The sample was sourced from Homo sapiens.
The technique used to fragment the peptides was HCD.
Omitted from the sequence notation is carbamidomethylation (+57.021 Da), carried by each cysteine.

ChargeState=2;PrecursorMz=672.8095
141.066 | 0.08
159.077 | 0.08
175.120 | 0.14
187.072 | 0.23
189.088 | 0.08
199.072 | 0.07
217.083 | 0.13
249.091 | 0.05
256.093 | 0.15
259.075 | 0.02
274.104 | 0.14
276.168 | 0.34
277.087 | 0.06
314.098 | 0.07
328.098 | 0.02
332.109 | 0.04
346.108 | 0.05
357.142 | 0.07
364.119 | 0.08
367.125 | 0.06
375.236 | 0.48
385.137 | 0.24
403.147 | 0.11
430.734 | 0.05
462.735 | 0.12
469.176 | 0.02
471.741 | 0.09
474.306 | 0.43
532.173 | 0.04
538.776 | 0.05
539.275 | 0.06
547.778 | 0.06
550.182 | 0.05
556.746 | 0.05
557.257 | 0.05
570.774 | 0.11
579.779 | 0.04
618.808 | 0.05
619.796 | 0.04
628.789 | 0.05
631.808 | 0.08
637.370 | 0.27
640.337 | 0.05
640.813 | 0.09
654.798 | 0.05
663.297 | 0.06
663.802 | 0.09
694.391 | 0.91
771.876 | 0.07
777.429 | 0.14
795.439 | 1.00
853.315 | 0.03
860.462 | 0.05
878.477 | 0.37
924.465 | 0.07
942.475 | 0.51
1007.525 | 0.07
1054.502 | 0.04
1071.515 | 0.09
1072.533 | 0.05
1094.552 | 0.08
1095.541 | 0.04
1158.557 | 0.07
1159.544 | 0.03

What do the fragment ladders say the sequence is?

The precursor appears at m/z 672.8095 with charge 2+; its neutral mass is 1343.604 Da.

The y series goes from the C-terminus, and its starting value is water plus a proton (19.018):
y1 175.120: +156.102 = R
y2 276.168: +101.048 = T
y3 375.236: +99.068 = V
y4 474.306: +99.070 = V
y5 637.370: +163.064 = Y
y6 694.391: +57.021 = G
y7 795.439: +101.048 = T
y8 942.475: +147.036 = M(+15.99)
y9 1071.515: +129.040 = E
y10 1158.557: +87.042 = S
Whole peptide (MH+) minus the last y ion: 186.05 = a gap that fits A + D, or E + G (order open)

b ladder as read from the N-terminus, with a proton (1.007) as the base:
b? 187.072: +186.065 = a gap that fits W, or A + D, or E + G (order open)
b? 274.104: +87.032 = S
b? 403.147: +129.043 = E
b? 550.182: +147.035 = M(+15.99)

These steps get as far as [186.065 Da]SEM[Oxidation]TGYVVTR, leaving the gaps open.

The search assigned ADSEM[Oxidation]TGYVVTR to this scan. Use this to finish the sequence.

186.065 Da is AD, whose residues add up to 186.064.
Calculated mass 1343.603 Da; observed 1343.604 Da.

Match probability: 99%
Marked peaks: 159.077 (a2), 175.120 (y1), 187.072 (b2), 189.088 (int(SE-CO)), 199.072 (int(SE-H2O)), 217.083 (int(SE)), 249.091 (int(M[Oxidation]T)), 256.093 (b3-H2O), 259.075 (int(EM[Oxidation]-H2O)), 274.104 (b3), 276.168 (y2), 277.087 (int(EM[Oxidation])), 314.098 (int(DSE-H2O)), 332.109 (int(DSE)), 346.108 (int(SEM[Oxidation]-H2O)), 364.119 (int(SEM[Oxidation])), 375.236 (y3), 385.137 (b4-H2O), 403.147 (b4), 462.735 (y8-H2O 2+), 469.176 (int(M[Oxidation]TGY)), 471.741 (y8 2+), 474.306 (y4), 532.173 (b5-H2O), 547.778 (y10-CH4SO 2+), 550.182 (b5), 570.774 (y10-H2O 2+), 579.779 (y10 2+), 637.370 (y5), 640.813 (precursor-CH4SO 2+), 663.802 (precursor-H2O 2+), 694.391 (y6), 777.429 (y7-H2O), 795.439 (y7), 878.477 (y8-CH4SO), 924.465 (y8-H2O), 942.475 (y8), 1007.525 (y9-CH4SO), 1071.515 (y9), 1094.552 (y10-CH4SO), 1158.557 (y10)